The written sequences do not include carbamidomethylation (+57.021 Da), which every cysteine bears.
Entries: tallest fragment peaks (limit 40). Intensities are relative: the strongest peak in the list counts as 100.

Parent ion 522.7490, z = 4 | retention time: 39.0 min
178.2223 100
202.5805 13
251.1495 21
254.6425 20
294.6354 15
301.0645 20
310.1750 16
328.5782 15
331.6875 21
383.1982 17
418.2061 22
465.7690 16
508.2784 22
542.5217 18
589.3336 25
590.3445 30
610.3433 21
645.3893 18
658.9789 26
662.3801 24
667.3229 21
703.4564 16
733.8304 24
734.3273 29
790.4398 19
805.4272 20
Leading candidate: HLNK(gg)MQNHGYENPTYK (probable)
Calculated mass: 2086.9643 Da
Error: +1.2 ppm
Matched intensity: 22%
Backbone bonds with an ion: 4 of 15
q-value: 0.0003
From protein: Amyloid beta precursor like protein 2 (APLP2, Q06481)
Protein positions: 741-756
Organism: Homo sapiens
Precursor neutral mass: 2086.967 Da
Residues the ladder does not order: H1-L2, N3-E11, P13-T14, Y15-K16
Fragment annotation:
b2: 251.1495
y4^2: 254.6425
y2: 310.1750
y4: 508.2784
b11^2: 733.8304
y6-NH3: 734.3273

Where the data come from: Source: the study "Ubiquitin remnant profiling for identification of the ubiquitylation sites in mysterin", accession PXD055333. Sample species: Homo sapiens. The sample: strain: HEK293T; material: cells; genotype: mysterin RING finger mutant (H4014N) overexpression; extract: K-ε-GG ubiquitin remnant peptide enrichment. Peptides were produced with trypsin as the protease. The peptide ions were fragmented by HCD; the mass spectrometer was Orbitrap Fusion Lumos.